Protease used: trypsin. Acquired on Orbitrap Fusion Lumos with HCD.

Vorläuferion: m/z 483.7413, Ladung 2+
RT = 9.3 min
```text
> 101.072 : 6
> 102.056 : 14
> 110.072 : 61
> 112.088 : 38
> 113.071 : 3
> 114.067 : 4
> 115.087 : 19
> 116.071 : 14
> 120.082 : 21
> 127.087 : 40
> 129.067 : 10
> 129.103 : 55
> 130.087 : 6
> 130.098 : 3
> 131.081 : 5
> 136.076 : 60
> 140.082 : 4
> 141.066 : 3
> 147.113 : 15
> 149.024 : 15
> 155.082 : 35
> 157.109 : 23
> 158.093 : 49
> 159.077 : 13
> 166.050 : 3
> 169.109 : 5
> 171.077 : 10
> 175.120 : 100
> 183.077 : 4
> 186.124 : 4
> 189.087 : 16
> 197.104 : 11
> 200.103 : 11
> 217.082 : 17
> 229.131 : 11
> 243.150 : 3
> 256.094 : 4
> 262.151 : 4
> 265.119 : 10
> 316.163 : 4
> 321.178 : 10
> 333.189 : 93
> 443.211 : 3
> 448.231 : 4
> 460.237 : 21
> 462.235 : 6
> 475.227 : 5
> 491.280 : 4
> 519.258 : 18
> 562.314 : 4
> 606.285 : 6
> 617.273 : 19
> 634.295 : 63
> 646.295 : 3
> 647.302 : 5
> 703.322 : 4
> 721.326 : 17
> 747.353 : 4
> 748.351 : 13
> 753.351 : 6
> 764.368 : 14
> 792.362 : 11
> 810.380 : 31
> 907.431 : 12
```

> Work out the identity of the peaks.
175.120 y1
333.189 y3
606.285 y6
753.351 y7
810.380 y8
448.231 b4
634.295 b6
721.326 b7
792.362 b8
157.109 y1-18
158.093 y1-17
229.131 y2-17
316.163 y3-17
197.104 b2-17
617.273 b6-17
703.322 b7-18
764.368 a8
475.227 prec-17^2
131.081 internal-SA-28
141.066 internal-SA-18
159.077 internal-SA
112.088 immonium R-17
120.082 immonium F

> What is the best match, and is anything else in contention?
RGFSAN(+0.98)SAR (99%)

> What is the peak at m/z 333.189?
Ion: y3. m/z: 333.189. Corresponds to the last 3 residues (SAR), charge 1+.

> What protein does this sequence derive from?
Keratin, type II cytoskeletal 6A (KRT6A, P02538), residues 16 to 24; number of other genes with the same peptide: 2.

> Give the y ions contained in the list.
y1, y3, y6, y7 and y8.

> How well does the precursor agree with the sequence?
The m/z calculates to 483.7412, so the error is +0.2 ppm.